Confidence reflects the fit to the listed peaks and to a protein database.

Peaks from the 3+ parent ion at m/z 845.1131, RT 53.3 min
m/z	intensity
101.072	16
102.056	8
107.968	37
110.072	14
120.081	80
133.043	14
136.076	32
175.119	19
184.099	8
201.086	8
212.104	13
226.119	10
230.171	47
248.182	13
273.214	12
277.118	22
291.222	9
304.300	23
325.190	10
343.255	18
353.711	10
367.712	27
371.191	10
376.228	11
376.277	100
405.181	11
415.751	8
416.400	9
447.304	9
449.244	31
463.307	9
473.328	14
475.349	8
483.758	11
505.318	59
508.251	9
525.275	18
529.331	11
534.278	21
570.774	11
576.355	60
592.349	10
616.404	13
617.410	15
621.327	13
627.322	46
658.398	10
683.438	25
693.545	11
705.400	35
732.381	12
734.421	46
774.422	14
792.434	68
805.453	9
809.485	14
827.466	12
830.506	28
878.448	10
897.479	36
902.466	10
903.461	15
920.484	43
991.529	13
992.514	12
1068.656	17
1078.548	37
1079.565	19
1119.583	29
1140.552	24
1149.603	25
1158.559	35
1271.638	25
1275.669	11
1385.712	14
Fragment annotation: y_1 +K[TMT6plex] (376.277); y_2 +E (505.318); y_3 +A (576.355); y_4 +E (705.400); y_5 +S (792.434); y_6 +Q (920.484); y_7 +A (991.529); y_8 +S (1078.548); y_9 +A (1149.603); b_2 +[TMT6plex]-MM[Oxidation] (508.251); b_3 +I (621.327); b_4 +L (734.421); b_5 +Y (897.479); b_7 +C[Carbamidomethyl]T (1158.559); b_8 +L (1271.638); y_5-H2O (774.422); y_6-H2O (902.466); y_6-NH3 (903.461); b_7-H2O (1140.552); internal EA (201.086); imm. Q (101.072); imm. E (102.056); imm. C(cam) (133.043); imm. Y (136.076); tag ion (230.171)
Likeliest peptide: [TMT6plex]-MM[Oxidation]ILYC[Carbamidomethyl]TLLASAQSEAEK[TMT6plex]
Confidence: toss-up, 50%
Other possibilities: [TMT6plex]-M[Oxidation]MILYC[Carbamidomethyl]TLLASAQSEAEK[TMT6plex] [toss-up, 50%]
Same sequence; the site is what is uncertain.

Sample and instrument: Source species: Rattus norvegicus. The digestion used trypsin. The spectra come from Q Exactive HF, and fragmentation was by HCD.